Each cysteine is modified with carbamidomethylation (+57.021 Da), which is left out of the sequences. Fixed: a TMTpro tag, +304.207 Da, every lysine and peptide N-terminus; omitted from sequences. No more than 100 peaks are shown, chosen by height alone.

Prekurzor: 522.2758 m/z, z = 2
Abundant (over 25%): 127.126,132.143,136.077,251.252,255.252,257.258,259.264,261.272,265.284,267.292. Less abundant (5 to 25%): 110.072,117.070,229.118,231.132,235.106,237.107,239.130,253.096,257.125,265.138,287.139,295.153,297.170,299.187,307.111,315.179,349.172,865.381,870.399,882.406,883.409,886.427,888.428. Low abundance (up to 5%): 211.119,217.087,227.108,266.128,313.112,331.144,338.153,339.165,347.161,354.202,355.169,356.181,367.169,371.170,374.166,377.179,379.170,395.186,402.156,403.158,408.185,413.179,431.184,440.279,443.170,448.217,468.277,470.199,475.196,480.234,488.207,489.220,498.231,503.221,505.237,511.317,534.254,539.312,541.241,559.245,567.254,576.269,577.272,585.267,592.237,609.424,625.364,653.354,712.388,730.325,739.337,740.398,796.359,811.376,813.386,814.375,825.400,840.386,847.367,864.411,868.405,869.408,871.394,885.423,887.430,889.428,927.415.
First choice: YAGGSER
Estimated probability: 70%
Other candidates: none close
Neutral mass: 1042.537 Da
Ions assigned: 448.22 (y4); 505.24 (y5); 576.27 (y6); 468.28 (b1); 539.31 (b2); 653.35 (b4); 740.40 (b5); 287.14 (y2-NH3); 374.17 (y3-NH3); 431.18 (y4-NH3); 488.21 (y5-NH3); 559.25 (y6-NH3); 440.28 (a1); 511.32 (a2); 625.36 (a4); 136.08 (Imm-Y); 127.13 (tag reporter); 132.14 (tag reporter); 577.27 (y6 M+1)

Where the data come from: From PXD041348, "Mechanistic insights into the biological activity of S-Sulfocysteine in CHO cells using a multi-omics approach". Species of origin: Cricetulus griseus. Experimental condition: run type: fraction series; strain: CHO-K1 GS; material: cells; extract: tryptic peptides, high pH reversed-phase fraction; fraction: fraction 1. The protease here was trypsin. Data acquired on timsTOF Pro.